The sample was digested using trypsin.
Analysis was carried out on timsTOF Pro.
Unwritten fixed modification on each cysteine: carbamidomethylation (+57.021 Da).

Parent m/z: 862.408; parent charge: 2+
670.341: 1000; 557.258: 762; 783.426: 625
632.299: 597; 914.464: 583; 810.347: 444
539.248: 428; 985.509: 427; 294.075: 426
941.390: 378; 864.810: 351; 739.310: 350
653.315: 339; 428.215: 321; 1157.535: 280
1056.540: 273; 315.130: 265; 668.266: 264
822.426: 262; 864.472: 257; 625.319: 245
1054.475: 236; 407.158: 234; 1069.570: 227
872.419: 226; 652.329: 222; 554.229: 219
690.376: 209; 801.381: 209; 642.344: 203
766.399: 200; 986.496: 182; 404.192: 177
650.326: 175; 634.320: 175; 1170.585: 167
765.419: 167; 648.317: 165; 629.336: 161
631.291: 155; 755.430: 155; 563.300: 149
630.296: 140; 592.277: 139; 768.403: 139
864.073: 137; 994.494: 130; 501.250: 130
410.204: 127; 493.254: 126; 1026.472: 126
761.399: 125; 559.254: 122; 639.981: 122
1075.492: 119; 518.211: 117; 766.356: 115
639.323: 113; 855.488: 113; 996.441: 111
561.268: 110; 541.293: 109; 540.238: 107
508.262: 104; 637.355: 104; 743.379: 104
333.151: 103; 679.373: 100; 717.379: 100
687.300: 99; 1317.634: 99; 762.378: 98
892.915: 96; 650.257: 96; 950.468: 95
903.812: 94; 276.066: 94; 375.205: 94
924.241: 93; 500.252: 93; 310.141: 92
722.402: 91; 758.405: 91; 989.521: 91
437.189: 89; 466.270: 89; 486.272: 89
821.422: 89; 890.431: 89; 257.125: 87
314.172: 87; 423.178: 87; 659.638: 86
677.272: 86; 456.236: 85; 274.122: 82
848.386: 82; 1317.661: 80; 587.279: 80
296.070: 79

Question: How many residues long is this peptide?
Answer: It has 15 residues.

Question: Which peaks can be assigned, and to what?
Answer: 294.075 is y2, 407.158 is y3, 554.229 is y4, 668.266 is y5, 739.310 is y6, 810.347 is y7, 941.390 is y8, 1054.475 is y9, 315.130 is b3, 428.215 is b4, 557.258 is b5, 670.341 is b6, 783.426 is b7, 914.464 is b8, 985.509 is b9, 1056.540 is b10, 1170.585 is b11, 1317.661 is b12, 276.066 is y2-H2O, 650.257 is y5-H2O, 410.204 is b4-H2O, 539.248 is b5-H2O, 540.238 is b5-NH3, 652.329 is b6-H2O, 653.315 is b6-NH3, 765.419 is b7-H2O, 766.399 is b7-NH3, 642.344 is a6, 755.430 is a7, 257.125 is int AAN, 274.122 is int MAA, 314.172 is int ALE, 375.205 is int NFL, 404.192 is int AANF

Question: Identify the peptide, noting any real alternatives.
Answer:
#1 ENALEILMAANFLDC | firm, 99%

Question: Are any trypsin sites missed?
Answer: Missed cleavages: none.

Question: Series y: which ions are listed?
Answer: y2, y3, y4, y5, y6, y7, y8 and y9.

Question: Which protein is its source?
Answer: Elongin-C (BJG266_LOCUS5903, A0A818HCM1, Adineta steineri), residues 96 to 110 (not unique: other genes encoding it, 3).

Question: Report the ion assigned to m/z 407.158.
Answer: The ion at m/z 407.158 is y3, corresponding to the last 3 residues (LDC), charge 1+.